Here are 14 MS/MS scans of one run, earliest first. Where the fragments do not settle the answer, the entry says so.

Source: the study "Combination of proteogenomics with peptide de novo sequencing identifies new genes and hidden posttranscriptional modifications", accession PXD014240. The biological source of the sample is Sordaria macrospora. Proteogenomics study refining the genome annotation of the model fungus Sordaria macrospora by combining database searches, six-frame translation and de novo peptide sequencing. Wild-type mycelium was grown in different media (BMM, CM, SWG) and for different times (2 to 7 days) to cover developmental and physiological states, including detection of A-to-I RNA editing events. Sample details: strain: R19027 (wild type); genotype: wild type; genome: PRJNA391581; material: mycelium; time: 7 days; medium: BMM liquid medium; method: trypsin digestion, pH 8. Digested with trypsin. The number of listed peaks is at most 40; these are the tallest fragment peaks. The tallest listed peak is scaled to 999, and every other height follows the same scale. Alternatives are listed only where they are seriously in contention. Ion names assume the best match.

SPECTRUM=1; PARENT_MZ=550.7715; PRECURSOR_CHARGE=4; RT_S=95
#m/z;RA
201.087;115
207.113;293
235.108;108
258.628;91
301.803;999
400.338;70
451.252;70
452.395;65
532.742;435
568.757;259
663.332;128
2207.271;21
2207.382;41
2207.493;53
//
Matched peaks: nothing assigned
Sequence: unknown
Neutral mass: 2199.057 Da

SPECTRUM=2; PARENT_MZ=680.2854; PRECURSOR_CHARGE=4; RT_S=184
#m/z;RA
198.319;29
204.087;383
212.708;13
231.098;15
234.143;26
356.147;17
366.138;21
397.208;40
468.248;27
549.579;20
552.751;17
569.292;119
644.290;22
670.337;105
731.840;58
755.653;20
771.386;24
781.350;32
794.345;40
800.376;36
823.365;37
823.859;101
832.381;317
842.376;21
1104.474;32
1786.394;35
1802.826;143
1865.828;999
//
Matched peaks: nothing assigned
Sequence: unassigned
Neutral mass: 2717.112 Da

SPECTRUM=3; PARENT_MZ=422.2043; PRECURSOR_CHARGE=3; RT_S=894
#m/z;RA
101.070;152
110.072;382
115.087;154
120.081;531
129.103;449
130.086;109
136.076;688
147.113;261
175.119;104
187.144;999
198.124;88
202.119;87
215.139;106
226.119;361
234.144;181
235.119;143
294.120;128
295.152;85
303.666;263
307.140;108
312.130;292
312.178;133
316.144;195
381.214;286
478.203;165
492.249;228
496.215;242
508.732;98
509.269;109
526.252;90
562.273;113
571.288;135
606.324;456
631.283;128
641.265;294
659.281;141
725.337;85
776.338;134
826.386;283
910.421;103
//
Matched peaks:
147.113: y1 +K
307.140: y2 +C[Carbamidomethyl]
631.283: b5
316.144: b5++
129.103: y1-H2O
130.086: y1-NH3
312.130: a3
110.072: immonium H
136.076: immonium Y
Sequence: HDSKYLDVC[Carbamidomethyl]K, about even, 50% or none of these, about even, 50%
Neutral mass: 1263.591 Da

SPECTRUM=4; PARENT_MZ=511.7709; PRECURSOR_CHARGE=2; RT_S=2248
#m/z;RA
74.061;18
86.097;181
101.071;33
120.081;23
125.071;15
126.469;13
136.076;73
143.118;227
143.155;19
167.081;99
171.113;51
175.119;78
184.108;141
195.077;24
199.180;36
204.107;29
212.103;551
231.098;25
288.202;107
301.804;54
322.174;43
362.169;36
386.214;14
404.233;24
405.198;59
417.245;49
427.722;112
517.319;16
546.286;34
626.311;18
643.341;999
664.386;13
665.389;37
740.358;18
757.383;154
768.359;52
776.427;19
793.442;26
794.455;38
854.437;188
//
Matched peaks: nothing assigned
Sequence: unassigned
Neutral mass: 1021.527 Da

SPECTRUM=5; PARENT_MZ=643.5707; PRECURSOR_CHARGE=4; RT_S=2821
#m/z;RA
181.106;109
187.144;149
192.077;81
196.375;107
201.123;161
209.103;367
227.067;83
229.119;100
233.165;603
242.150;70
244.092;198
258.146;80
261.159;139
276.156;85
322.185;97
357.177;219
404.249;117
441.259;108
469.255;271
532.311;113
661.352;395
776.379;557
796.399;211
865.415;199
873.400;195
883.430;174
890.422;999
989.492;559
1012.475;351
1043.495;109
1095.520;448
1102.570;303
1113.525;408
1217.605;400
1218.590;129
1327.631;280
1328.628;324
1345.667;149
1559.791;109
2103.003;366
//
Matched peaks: nothing assigned
Sequence: no confident match
Neutral mass: 2570.254 Da
Several fragments fit a peptide of similar m/z: FLAHPTESETLQDLVNNEQKEK (4+, m/z 643.32): b2 261.159, y2 276.156, y3 404.249, b4 469.255, y4 532.311, y5 661.352, b7 796.399, b8 883.430, b9 1012.475, b10 1113.525

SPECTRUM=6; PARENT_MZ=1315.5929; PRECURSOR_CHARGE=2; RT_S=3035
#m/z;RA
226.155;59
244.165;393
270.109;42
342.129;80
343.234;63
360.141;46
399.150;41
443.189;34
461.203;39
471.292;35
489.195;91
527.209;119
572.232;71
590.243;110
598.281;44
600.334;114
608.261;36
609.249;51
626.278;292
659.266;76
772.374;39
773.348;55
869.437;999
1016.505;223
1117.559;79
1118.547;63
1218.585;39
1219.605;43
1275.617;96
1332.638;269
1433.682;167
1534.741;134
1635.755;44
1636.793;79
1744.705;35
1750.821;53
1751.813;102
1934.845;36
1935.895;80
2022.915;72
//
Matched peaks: nothing assigned
Sequence: unassigned
Neutral mass: 2629.171 Da

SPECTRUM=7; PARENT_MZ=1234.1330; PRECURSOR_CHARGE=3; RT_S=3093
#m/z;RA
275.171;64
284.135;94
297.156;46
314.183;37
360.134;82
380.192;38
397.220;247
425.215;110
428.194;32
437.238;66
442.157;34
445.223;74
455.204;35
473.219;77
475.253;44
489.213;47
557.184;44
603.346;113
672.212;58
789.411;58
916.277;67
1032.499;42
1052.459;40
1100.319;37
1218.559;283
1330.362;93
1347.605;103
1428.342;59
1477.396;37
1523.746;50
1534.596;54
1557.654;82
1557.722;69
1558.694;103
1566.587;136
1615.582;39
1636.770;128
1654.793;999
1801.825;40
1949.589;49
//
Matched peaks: nothing assigned
Sequence: unidentified
Neutral mass: 3699.377 Da

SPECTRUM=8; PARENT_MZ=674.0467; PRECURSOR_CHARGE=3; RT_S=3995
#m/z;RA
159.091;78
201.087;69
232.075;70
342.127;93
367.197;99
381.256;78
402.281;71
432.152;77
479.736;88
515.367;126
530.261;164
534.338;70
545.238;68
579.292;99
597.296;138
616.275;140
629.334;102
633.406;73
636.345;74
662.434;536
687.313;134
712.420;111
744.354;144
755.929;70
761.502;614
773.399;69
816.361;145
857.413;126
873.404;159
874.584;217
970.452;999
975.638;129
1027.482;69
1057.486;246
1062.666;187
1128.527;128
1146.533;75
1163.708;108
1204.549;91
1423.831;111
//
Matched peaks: nothing assigned
Sequence: not identified
Neutral mass: 2019.118 Da

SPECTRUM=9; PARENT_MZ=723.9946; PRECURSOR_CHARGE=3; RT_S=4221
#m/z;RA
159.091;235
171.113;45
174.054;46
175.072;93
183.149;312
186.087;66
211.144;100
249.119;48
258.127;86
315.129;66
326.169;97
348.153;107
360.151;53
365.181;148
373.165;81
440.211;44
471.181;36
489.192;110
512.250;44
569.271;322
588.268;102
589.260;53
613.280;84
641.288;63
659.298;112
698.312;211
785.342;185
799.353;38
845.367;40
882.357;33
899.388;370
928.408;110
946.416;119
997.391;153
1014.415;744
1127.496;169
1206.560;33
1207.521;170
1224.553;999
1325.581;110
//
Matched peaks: nothing assigned
Sequence: no reliable match
Neutral mass: 2168.962 Da

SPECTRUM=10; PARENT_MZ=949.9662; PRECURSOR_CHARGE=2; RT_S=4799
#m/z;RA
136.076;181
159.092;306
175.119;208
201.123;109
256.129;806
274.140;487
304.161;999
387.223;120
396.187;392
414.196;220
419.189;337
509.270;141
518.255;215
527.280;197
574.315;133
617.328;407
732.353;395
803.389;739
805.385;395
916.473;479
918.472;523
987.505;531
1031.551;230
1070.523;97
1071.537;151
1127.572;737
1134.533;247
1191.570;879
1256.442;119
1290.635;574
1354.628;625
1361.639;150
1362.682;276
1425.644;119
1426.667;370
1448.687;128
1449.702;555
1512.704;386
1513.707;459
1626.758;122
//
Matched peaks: nothing assigned
Sequence: unknown
Neutral mass: 1897.918 Da

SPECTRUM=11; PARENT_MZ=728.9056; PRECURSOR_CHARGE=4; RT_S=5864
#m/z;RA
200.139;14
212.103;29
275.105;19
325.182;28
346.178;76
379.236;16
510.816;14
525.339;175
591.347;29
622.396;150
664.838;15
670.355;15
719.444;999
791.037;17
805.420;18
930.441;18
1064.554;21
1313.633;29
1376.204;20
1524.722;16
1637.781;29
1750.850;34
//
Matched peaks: nothing assigned
Sequence: unassigned
Neutral mass: 2911.593 Da

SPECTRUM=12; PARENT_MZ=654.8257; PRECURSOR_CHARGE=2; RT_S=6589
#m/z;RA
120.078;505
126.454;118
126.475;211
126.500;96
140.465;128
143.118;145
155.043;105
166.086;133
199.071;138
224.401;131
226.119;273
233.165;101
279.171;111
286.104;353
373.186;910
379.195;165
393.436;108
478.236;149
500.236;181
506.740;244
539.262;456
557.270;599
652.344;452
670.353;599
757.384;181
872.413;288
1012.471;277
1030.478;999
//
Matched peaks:
166.086: y1 +F
279.171: y2 +L
1030.478: b10
1012.471: b10-H2O
120.078: immonium F
Sequence: SPLSQSQSTNLF, about even, 60% or none of these, about even, 40%
Neutral mass: 1307.637 Da

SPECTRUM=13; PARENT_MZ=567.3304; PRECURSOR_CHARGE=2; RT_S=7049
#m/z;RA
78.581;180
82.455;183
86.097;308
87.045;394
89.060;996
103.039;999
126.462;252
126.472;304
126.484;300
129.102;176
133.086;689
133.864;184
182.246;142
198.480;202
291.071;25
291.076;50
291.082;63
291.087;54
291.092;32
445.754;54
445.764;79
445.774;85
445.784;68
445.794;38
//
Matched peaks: nothing assigned
Sequence: none found
Neutral mass: 1132.646 Da

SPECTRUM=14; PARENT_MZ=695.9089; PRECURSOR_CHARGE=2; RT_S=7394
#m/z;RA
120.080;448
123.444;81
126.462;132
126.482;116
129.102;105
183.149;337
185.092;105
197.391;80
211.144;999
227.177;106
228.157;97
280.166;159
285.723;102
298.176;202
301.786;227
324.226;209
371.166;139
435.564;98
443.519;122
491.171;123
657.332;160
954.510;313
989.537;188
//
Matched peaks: nothing assigned
Sequence: unknown
Neutral mass: 1389.803 Da